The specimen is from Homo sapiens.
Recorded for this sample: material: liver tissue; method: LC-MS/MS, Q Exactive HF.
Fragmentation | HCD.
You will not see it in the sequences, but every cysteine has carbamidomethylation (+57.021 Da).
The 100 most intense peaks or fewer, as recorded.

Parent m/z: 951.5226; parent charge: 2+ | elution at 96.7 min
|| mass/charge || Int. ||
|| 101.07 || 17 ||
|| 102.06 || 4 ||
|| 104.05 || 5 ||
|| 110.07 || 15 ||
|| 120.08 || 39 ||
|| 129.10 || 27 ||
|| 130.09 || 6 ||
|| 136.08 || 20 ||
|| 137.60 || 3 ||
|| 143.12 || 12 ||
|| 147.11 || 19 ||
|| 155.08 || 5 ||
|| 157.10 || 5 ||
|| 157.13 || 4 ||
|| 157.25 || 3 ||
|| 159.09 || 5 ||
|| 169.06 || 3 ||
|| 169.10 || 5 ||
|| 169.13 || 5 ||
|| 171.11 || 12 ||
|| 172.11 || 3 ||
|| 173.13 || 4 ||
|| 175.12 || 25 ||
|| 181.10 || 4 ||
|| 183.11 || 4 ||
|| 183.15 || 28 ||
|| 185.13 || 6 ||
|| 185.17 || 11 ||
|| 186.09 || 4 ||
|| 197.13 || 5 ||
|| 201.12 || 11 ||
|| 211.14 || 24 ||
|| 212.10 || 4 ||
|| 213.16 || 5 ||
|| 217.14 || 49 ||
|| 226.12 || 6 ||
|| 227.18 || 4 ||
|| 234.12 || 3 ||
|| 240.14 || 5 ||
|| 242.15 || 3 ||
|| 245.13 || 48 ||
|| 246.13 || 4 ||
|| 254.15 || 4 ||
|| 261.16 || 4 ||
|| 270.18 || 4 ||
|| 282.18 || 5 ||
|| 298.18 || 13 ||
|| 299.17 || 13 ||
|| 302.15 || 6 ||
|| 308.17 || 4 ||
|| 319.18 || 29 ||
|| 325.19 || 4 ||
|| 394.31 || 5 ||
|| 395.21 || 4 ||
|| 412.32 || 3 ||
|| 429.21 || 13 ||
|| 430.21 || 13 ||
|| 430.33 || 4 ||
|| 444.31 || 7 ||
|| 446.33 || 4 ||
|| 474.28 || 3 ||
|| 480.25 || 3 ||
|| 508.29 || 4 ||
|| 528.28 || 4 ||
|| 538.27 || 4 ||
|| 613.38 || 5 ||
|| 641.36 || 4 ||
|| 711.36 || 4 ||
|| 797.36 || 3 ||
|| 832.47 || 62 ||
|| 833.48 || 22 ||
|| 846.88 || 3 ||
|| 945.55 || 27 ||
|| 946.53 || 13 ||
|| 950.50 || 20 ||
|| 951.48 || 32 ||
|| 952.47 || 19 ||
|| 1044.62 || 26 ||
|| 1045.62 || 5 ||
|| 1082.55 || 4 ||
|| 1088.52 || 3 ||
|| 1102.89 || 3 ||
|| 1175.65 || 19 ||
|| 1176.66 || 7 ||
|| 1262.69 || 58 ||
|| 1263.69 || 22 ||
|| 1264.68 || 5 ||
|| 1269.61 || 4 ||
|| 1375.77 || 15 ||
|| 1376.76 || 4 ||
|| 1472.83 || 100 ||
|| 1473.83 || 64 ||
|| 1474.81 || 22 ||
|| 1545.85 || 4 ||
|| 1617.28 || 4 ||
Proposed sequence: MLGQPISMVLPQVIGYR, probability 99%
Formula: C86H144N22O22S2
Precursor error: +2.1 ppm
Share of listed intensity explained: 65%
Cleavages seen: 12 of 16
Protein match: Cytoplasmic aconitate hydratase (ACO1, P21399)
Position in protein: 230-246
Precursor neutral mass: 1901.031 Da
Order not shown by the fragments: M1-L2, P11-V13, G15-Y16
Interpreted peaks:
101.07  imm(Q)
104.05  imm(M)
136.08  imm(Y)
143.12  int LG-CO
171.11  int LG
172.11  int LG isotope
173.13  int IS-CO
175.12  y1
183.11  int IS-H2O
183.15  int PI-CO
185.17  int VL-CO
186.09  int GQ
201.12  int IS
211.14  int PI
213.16  int VL
217.14  a2
226.12  int QP
245.13  b2
246.13  b2 isotope
270.18  int VIG
298.18  int PIS
299.17  int LGQ
302.15  b3
325.19  int PQV
395.21  y3
430.21  b4
508.29  y4
528.28  int PISMV
832.47  y7
833.48  y7 isotope
945.55  y8
1044.62  y9
1045.62  y9 isotope
1175.65  y10
1176.66  y10 isotope
1262.69  y11
1263.69  y11 isotope
1264.68  y11 2nd isotope
1375.77  y12
1472.83  y13
1473.83  y13 isotope